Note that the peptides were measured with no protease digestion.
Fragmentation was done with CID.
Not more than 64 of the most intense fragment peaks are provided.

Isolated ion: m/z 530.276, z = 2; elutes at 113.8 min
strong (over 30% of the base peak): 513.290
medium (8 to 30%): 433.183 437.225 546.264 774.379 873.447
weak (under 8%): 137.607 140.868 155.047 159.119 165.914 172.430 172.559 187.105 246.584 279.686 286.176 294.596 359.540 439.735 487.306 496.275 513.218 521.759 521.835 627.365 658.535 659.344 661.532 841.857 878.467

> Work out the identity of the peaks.
y(3) +NHY at 433.183; y(4) +I at 546.264; y(5) +L at 659.344; y(6) +D at 774.379; y(7) +V at 873.447; y(7) 2+ at 437.225; b(2) +SV at 187.105; b(3) +V at 286.176; b(6) +DLI at 627.365; b(8) +NH at 878.467; b(8) 2+ at 439.735; b(5)-H2O at 496.275; p-NH3 2+ at 521.759

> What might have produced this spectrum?
SVVDLINHY (0.99)

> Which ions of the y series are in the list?
y3, y4, y5, y6 and y7.

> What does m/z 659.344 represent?
Ion: y(5). m/z: 659.344. Corresponds to the last 5 residues (LINHY), charge 1+.